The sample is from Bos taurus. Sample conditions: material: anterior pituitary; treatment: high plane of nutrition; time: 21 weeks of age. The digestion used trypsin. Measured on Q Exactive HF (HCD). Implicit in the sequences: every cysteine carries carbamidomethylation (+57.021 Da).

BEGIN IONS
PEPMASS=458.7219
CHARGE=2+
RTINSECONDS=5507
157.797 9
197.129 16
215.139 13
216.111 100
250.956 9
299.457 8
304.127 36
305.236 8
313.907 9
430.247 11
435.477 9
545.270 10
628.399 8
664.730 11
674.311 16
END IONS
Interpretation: ELEDGTPR, strong
Modifications: none | Formula: C37H61N11O16 | Error: -0.6 ppm | Backbone bonds with an ion: 3 of 7 | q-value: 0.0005 | Neutral mass: 915.429 Da
Marked peaks: 674.311 = y6+ | 215.139 = a2+ | 430.247 = y4+ | 545.270 = y5+